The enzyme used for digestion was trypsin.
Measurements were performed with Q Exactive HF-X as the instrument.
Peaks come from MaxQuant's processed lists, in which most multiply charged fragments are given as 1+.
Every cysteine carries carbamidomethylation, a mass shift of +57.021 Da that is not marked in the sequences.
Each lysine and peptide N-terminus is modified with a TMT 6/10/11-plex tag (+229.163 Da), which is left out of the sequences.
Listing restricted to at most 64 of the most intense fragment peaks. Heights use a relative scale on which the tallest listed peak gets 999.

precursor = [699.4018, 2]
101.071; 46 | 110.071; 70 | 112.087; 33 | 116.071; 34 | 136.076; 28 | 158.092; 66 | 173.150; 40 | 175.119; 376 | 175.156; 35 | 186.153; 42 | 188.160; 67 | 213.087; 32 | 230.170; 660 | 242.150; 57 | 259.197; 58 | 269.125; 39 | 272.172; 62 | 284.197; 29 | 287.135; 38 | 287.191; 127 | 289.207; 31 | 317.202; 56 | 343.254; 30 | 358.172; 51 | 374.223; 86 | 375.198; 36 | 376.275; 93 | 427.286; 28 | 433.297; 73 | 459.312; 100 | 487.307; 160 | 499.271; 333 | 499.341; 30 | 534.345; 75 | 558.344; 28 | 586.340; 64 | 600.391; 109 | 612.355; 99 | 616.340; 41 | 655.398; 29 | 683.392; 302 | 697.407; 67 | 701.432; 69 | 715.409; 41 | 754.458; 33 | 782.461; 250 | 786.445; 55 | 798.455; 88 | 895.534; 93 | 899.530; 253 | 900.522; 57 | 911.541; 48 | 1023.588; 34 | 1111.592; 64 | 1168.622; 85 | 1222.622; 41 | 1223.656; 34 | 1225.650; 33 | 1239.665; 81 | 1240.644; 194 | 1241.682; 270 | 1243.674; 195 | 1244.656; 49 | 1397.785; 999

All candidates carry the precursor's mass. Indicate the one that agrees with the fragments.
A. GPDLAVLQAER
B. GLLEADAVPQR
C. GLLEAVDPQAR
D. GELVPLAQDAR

A fits best. Ion matches (b and y): 11 for A, 3 for B, 3 for C and 3 for D.

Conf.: near certain, 99%
Peak annotations: 101.07 [imm(Q)], 112.09 [imm(R-17)], 158.09 [y1-17], 175.12 [y1], 230.17 [whole tag], 259.20 [a1], 284.20 [int. LAV], 287.14 [y2-17], 287.19 [b1], 358.17 [y3-17], 375.20 [y3], 499.27 [b3], 612.36 [b4], 616.34 [y5], 655.40 [a5], 683.39 [b5], 715.41 [y6], 782.46 [b6], 786.45 [y7], 899.53 [y8], 1397.79 [parent]